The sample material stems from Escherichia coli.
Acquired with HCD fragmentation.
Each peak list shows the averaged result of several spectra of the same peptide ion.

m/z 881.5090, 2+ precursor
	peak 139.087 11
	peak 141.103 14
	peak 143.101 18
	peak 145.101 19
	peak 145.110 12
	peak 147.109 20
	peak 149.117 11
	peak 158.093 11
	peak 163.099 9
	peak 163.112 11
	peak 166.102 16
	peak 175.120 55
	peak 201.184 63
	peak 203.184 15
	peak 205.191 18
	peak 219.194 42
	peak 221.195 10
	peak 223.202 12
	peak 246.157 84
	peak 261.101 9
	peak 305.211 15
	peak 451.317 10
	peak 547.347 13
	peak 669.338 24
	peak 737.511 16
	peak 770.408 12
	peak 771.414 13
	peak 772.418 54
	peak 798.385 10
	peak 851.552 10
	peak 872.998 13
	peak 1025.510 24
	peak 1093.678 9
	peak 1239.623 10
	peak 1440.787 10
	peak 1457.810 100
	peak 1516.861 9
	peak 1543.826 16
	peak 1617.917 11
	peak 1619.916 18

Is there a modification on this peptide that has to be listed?
Yes: an iTRAQ 8-plex tag on the N-terminus and an iTRAQ 8-plex tag on K1.

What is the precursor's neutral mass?
1761.003 Da, found by subtracting 1.00728 from the m/z and multiplying the difference by 2.

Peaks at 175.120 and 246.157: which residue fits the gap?
A gap of 71.037 fits alanine (A), residue mass 71.037.

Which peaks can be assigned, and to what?
158.093 y(1)-17 | 175.120 y(1) | 246.157 y(2) | 305.211 cleaved tag | 547.347 b(4)^2 | 669.338 y(5) | 737.511 b(1) | 798.385 y(6) | 851.552 b(2) | 872.998 precursor-17^2 | 1025.510 y(8) | 1093.678 b(4) | 1516.861 b(7)

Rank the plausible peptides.
[+304.2054]-K[+304.2054]NIEFFEAR, 99%